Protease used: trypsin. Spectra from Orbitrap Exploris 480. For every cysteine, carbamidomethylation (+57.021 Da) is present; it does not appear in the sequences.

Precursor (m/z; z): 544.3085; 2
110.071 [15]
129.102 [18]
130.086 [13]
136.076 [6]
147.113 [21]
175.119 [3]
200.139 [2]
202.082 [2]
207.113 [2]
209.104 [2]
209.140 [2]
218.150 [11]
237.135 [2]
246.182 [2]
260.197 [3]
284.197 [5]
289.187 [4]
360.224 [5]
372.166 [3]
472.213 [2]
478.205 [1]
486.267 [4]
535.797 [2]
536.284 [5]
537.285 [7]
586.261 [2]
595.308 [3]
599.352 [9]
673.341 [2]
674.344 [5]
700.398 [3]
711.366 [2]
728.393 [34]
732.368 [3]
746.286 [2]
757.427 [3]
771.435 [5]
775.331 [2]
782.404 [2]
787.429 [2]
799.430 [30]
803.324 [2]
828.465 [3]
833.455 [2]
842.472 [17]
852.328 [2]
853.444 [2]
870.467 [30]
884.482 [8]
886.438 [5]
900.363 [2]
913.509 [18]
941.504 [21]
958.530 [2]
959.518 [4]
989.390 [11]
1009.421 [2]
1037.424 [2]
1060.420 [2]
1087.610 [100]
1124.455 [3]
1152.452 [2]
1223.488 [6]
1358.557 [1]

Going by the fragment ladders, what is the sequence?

The precursor's neutral mass is 1086.602 Da, given m/z 544.3085 and charge 2+.

y series, reading in from the C-terminus, initial value water plus a proton (19.018):
y1 147.113: +128.095 = K
y2 218.150: +71.037 = A
y3 289.187: +71.037 = A
y4 360.224: +71.037 = A
From the final y ion to the full peptide (MH+): 727.39 = a stretch of undetermined residues

Reading the b ions from the N-terminus, with a proton (1.007) as the start:
b? 486.267: +485.260 = a stretch of undetermined residues
b? 599.352: +113.085 = L/I
b? 728.393: +129.041 = E
b? 799.430: +71.037 = A
b? 870.467: +71.037 = A
b? 941.504: +71.037 = A
MH+ less water exceeds the last b ion by 128.10, corresponding to K

Sequence with mass gaps: [485.260 Da]LEAAAK. Leu and Ile weigh the same, so both are written L.

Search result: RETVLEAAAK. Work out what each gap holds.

485.260: RETV, 485.260 by calculation
The whole peptide comes to 1086.603 Da, against 1086.602 measured.

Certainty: confident
Peaks accounted for:
m/z 1087.610: p
m/z 728.393: b6
m/z 799.430: b7
m/z 870.467: b8
m/z 147.113: y1
m/z 941.504: b9
m/z 129.102: y1-H2O
m/z 913.509: a9
m/z 842.472: a8
m/z 130.086: y1-NH3
m/z 218.150: y2
m/z 599.352: b5
m/z 771.435: a7
m/z 360.224: y4
m/z 486.267: b4
m/z 289.187: y3
m/z 700.398: a6
m/z 535.797: p-NH3²⁺
m/z 200.139: y2-H2O
m/z 853.444: b8-NH3
m/z 711.366: b6-NH3
m/z 782.404: b7-NH3